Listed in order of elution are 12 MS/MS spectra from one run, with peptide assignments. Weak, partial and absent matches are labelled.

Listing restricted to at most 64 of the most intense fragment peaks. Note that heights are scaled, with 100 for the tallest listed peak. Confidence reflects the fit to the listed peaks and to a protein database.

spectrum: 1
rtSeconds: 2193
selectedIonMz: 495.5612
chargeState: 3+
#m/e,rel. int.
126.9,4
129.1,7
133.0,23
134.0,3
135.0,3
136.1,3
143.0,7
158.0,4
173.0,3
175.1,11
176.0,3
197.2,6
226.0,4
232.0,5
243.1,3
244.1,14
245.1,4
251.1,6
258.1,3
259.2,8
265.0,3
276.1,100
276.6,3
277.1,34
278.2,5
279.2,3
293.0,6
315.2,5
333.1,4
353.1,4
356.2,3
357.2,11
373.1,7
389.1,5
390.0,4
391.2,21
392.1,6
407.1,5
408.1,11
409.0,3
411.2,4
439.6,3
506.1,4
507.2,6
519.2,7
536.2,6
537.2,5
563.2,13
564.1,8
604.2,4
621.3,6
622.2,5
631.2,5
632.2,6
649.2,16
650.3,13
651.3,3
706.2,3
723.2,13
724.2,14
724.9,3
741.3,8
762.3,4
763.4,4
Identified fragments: 136.1 is immonium Y, 158.0 is y1-NH3, 175.1 is y1, 244.1 is b2, 276.1 is y2, 389.1 is b3-H2O, 391.2 is y3, 392.1 is y3 M+1, 407.1 is b3, 506.1 is y4, 519.2 is b4-NH3, 536.2 is b4, 563.2 is y5, 631.2 is b5-H2O, 632.2 is b5-NH3, 649.2 is b5, 723.2 is y6, 762.3 is b6
Rank 1: KDYELLC(+57.02)GDN(+0.98)TR [confident]
Calculated monoisotopic mass: 1483.6613 Da

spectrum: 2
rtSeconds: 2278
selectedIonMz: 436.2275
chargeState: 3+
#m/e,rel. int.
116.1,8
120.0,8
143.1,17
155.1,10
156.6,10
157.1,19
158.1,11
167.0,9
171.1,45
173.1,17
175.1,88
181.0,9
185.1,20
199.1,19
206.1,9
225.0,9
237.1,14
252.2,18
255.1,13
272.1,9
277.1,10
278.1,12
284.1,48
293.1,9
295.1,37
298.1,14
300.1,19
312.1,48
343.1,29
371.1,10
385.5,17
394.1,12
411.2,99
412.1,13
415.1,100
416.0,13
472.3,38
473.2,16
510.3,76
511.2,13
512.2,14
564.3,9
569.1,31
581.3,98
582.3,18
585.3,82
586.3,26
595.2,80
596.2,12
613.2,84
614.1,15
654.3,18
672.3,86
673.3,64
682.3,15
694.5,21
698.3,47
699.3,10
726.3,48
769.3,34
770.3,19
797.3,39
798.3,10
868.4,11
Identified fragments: 116.1 is a1, 156.6 is y2++, 175.1 is y1, 206.1 is y3++, 272.1 is a2, 300.1 is b2, 312.1 is y2, 394.1 is y3-NH3, 411.2 is y3, 412.1 is y3 M+1, 415.1 is b3, 416.0 is b3 M+1, 510.3 is y4, 511.2 is y4 M+1, 512.2 is b4, 564.3 is y5-NH3, 581.3 is y5, 613.2 is b5, 614.1 is b5 M+1, 694.5 is y6, 726.3 is b6, 797.3 is b7, 798.3 is b7 M+1
Rank 1: C(+39.99)RDPTLAVVHR [likely]

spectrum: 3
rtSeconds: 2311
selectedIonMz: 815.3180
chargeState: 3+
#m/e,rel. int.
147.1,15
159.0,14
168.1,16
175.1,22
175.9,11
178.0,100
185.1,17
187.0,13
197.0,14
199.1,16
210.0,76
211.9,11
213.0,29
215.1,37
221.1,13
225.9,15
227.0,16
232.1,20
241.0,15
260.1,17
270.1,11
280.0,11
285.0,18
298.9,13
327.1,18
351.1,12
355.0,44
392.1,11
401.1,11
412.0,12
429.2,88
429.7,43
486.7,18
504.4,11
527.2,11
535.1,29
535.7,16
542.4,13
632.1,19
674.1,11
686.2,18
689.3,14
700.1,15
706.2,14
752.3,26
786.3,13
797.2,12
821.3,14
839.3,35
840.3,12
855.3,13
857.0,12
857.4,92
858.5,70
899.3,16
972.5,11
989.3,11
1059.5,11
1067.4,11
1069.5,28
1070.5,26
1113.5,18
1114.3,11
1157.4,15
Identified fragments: no ion series assigned
Rank 1: unidentified

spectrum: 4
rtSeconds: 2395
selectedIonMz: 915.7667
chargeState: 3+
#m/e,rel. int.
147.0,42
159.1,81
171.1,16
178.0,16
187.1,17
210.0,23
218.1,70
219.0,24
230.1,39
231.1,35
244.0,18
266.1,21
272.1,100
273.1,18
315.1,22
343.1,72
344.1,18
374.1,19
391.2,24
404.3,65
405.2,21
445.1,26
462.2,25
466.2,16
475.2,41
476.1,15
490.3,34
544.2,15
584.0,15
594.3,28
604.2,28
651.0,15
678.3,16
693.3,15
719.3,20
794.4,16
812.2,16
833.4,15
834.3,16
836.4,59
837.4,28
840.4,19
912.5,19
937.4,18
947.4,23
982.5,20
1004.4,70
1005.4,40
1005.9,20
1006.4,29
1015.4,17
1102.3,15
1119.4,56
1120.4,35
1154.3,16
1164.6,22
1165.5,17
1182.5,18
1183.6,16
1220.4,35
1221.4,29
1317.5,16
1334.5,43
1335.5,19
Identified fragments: 147.0 is y1, 159.1 is immonium W, 218.1 is y2, 244.0 is a3, 272.1 is b3, 315.1 is a4, 343.1 is b4, 404.3 is y3, 405.2 is y3 M+1, 462.2 is a5, 475.2 is y4, 476.1 is y4 M+1, 490.3 is b5, 604.2 is y5, 719.3 is y6, 833.4 is y7, 836.4 is b8-H2O, 937.4 is y17-H2O++, 947.4 is y8, 982.5 is b9, 1004.4 is y9, 1005.4 is y9 M+1, 1015.4 is y18++, 1102.3 is y10-NH3, 1119.4 is y10, 1120.4 is y10 M+1, 1164.6 is b11-H2O, 1182.5 is b11, 1183.6 is b11 M+1, 1220.4 is y11, 1221.4 is y11 M+1, 1317.5 is y12-NH3, 1334.5 is y12, 1335.5 is y12 M+1
Rank 1: GDVAFVKHQTVTQNTN(+0.98)GNNDEAWAK [probable]
Calculated monoisotopic mass: 2744.2790 Da

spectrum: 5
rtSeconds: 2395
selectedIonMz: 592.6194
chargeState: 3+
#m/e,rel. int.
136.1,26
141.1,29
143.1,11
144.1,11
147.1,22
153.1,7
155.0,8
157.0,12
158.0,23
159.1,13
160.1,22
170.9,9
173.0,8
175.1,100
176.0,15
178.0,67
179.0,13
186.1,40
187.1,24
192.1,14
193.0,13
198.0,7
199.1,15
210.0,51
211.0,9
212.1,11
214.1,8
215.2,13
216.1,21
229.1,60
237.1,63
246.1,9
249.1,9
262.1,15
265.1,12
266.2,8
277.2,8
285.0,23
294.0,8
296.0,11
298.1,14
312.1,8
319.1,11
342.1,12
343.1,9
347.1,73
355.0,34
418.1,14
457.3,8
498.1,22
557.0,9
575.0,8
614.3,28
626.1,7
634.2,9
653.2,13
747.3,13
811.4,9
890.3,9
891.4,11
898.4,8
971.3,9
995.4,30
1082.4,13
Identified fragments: 136.1 is immonium Y, 147.1 is y1, 229.1 is y4++ or y2-NH3, 237.1 is a2, 246.1 is y2, 265.1 is b2, 457.3 is y4, 498.1 is y9++, 634.2 is y6-NH3, 811.4 is y7, 898.4 is y8, 995.4 is y9, 1082.4 is y10
Rank 1: TYLDVTSPSC(+57.02)GHNPVK with an M+1 precursor [confident]
Calculated monoisotopic mass: 1773.8356 Da

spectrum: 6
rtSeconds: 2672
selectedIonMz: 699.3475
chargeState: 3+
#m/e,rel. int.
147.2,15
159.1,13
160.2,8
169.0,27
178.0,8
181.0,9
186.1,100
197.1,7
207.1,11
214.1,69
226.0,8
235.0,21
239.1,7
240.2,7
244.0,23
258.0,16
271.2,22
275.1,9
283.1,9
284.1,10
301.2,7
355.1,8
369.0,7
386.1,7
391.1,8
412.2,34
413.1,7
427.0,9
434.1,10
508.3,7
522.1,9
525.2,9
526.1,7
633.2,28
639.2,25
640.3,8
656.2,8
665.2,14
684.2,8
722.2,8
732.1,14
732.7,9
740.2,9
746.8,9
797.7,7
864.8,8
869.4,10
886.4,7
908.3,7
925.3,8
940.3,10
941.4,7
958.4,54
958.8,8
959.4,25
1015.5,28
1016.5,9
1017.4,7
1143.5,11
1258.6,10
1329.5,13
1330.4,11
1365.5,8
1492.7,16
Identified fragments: 147.2 is y1, 186.1 is a2, 197.1 is b2-NH3, 214.1 is b2, 258.0 is y2-NH3, 271.2 is b3, 275.1 is y2, 386.1 is y3-H2O, 633.2 is y5, 665.2 is y11++, 732.1 is y6 or b13++, 746.8 is y12++, 940.3 is y8-H2O, 958.4 is y8, 1143.5 is y9, 1258.6 is y10, 1329.5 is y11, 1330.4 is y11 M+1, 1492.7 is y12
Rank 1: NVGVSFYADK(+57.02)PEVTQEQK [unlikely] / NVGVSFYAD(+57.02)KPEVTQEQK [unlikely] / NVGVSFYADKPE(+57.02)VTQEQK [unlikely]
The doubt is over which residue is modified.

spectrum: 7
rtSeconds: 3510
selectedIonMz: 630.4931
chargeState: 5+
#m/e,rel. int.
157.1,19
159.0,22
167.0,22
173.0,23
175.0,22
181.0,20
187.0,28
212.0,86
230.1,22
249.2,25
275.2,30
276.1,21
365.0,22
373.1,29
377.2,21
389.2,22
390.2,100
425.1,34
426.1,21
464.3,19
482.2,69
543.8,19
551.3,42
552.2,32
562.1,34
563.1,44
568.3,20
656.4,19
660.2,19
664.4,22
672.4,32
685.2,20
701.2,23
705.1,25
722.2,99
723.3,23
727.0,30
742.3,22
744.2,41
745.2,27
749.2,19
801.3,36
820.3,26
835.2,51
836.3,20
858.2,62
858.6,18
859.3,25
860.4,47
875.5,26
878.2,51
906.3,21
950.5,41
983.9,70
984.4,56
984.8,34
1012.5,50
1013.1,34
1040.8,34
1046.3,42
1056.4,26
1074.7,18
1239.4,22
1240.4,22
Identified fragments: 157.1 is y1-H2O, 167.0 is a1, 175.0 is y1, 276.1 is y2, 365.0 is b3-H2O, 373.1 is y3-NH3 or b6++, 390.2 is y3, 482.2 is b4, 562.1 is y5, 656.4 is y16+++, 722.2 is y6, 723.3 is y6 M+1, 742.3 is y12++, 744.2 is b6, 820.3 is y13++, 835.2 is y7, 836.3 is y7 M+1, 858.2 is b7, 878.2 is y14++, 983.9 is y16++, 1040.8 is y17++, 1240.4 is y10
Rank 1: (+57.02)-HSTVFDNLPNPDDRKDYELLC(+57.02)GDNTR [possible] / H(+57.02)STVFDNLPNPDDRKDYELLC(+57.02)GDNTR [unlikely]
The doubt is over which residue is modified.

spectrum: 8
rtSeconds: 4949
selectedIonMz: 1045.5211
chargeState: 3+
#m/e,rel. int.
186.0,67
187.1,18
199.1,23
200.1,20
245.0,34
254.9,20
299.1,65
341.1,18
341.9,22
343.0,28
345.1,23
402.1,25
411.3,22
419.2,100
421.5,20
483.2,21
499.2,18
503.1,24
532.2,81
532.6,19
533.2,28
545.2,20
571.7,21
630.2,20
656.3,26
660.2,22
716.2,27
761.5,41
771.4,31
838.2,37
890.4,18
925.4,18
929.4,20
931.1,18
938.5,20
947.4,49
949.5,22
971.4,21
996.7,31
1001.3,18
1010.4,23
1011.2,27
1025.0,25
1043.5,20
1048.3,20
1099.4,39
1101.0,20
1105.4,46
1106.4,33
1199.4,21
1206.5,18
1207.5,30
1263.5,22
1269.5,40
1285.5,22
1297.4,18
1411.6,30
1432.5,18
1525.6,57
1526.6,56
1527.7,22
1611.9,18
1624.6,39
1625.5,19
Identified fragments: 186.0 is b2, 299.1 is b3, 402.1 is y3-NH3, 419.2 is y3, 499.2 is b5, 532.2 is y4, 630.2 is y5-NH3, 761.5 is y7, 890.4 is y8, 929.4 is y9-H2O, 947.4 is y9, 1043.5 is b10, 1048.3 is y10, 1105.4 is y11, 1106.4 is y11 M+1, 1206.5 is y12, 1263.5 is y13, 1269.5 is b12, 1525.6 is y15, 1526.6 is y15 M+1, 1624.6 is y16, 1625.5 is y16 M+1
Rank 1: ANLLSPFGKN(+0.98)PELQVDFGTGTGEGGDIPFR [probable]
Calculated monoisotopic mass: 3133.5356 Da

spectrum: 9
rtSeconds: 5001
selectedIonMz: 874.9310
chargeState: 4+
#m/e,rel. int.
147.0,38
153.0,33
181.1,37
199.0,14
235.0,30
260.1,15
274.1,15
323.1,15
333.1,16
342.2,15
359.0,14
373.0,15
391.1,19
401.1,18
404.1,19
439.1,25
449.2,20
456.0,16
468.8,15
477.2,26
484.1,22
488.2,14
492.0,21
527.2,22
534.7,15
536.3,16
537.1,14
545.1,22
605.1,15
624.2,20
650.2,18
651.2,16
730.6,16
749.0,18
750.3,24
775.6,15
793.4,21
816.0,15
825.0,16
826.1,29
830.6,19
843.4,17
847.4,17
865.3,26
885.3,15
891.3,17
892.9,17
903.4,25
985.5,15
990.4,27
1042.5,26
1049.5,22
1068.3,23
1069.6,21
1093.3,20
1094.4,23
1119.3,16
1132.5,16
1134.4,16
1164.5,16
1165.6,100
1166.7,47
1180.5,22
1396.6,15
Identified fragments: no ion series assigned
Rank 1: none found

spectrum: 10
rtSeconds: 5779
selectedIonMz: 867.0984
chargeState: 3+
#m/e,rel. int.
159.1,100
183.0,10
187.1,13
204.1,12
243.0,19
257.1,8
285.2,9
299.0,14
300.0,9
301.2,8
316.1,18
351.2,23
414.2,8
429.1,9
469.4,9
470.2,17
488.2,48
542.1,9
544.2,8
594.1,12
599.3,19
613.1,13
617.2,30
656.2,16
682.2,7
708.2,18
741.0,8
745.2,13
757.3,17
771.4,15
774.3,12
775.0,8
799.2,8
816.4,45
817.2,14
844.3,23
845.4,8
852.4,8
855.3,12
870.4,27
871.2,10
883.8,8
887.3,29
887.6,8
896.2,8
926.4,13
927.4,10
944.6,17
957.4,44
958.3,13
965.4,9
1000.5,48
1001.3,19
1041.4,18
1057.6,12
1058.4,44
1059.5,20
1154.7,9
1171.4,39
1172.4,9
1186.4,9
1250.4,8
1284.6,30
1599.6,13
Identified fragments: no ion series assigned
Rank 1: unassigned

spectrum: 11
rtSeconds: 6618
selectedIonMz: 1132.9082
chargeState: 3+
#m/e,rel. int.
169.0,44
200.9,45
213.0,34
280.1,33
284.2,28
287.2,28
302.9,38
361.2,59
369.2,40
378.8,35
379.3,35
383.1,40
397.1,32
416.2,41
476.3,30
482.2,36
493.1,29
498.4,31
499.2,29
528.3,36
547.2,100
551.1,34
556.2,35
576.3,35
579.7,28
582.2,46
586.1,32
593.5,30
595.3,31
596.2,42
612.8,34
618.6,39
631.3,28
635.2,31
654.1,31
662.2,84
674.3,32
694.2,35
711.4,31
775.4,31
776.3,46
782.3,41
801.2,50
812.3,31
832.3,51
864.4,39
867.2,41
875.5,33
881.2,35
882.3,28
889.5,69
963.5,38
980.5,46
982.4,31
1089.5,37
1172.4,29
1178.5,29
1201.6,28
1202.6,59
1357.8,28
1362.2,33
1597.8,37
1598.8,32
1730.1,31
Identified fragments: 287.2 is b3, 361.2 is y3, 476.3 is y4, 547.2 is y5, 596.2 is b6, 662.2 is y6, 775.4 is y7, 782.3 is b8, 864.4 is y16++, 881.2 is b9, 980.5 is b10, 1089.5 is b22-H2O++, 1201.6 is y11, 1597.8 is y15, 1598.8 is y15 M+1
Rank 1: (+57.02)-AASPDPGEVVSSVC(+57.02)AADEPVTVLTVILDADLTK [possible]

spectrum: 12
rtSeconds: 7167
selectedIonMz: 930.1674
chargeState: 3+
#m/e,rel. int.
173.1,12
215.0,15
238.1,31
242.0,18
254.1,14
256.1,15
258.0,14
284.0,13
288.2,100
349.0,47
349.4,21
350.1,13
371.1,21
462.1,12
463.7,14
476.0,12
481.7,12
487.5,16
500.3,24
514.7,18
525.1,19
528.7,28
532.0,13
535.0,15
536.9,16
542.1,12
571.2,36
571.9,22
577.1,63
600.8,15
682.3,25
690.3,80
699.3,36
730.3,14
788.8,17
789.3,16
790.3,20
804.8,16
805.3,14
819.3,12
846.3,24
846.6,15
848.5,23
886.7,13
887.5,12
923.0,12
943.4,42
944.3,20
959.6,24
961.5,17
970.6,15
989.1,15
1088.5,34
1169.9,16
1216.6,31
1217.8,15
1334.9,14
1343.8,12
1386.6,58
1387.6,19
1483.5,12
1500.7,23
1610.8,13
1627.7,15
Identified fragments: 288.2 is y2, 349.0 is b2, 462.1 is b3, 500.3 is y4, 571.2 is y5, 577.1 is b4, 682.3 is y6-NH3, 690.3 is b5, 699.3 is y6, 730.3 is b13++, 789.3 is b6, 846.3 is y7, 943.4 is b8-H2O, 944.3 is b8-H2O M+1, 959.6 is y8, 961.5 is b8, 1088.5 is y9, 1216.6 is y10, 1386.6 is y12, 1387.6 is y12 M+1, 1610.8 is y14-NH3, 1627.7 is y14
Rank 1: (+57.02)-YQLDLVATLSQLGLQELFQAPDLR [likely]

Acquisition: Digestion was done with trypsin. MS2 fragmentation method: HCD. Expect fragment mass errors of up to 0.5 m/z.